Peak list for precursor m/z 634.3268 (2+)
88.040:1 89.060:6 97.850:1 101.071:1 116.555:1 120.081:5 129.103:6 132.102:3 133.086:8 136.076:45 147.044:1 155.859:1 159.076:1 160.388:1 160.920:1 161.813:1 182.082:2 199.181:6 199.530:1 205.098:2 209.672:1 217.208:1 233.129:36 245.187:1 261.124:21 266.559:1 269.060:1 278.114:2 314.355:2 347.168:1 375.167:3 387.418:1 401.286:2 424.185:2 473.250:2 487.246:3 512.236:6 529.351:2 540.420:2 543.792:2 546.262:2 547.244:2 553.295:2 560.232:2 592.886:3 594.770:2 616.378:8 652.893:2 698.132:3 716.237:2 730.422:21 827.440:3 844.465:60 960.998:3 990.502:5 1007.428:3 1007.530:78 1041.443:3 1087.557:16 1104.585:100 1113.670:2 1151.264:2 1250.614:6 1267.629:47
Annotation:
132.102 y1+ +L
245.187 y2+ +L
401.286 y3+ +R
529.351 y4+ +Q
616.378 y5+ +S
730.422 y6+ +N
844.465 y7+ +N
1007.530 y8+ +Y
1104.585 y9+ +P
261.124 b2+ +YP
424.185 b3+ +Y
512.236 b8++
827.440 y7-NH3+
990.502 y8-NH3+
1087.557 y9-NH3+
543.792 y9-H2O++
233.129 a2+
278.114 internal YN
375.167 internal PYN
101.071 imm(Q)
136.076 imm(Y)
Call: YPYNNSQRLL, very high, 99%
Molecular formula: C57H86N16O17
Cleavages seen: 9 of 9
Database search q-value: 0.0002
Organism: Homo sapiens

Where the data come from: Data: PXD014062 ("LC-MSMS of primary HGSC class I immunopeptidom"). Sample: Homo sapiens. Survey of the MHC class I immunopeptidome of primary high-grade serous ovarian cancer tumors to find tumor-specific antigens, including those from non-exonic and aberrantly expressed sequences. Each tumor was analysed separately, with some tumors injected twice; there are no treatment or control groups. Sample conditions: material: ovarian tumor tissue; clinical group: high-grade serous ovarian carcinoma; extract: MHC class I immunoprecipitated peptides (W6/32). Keep in mind that nobody digested this sample with a protease before measuring it. Instrument used: Q Exactive HF.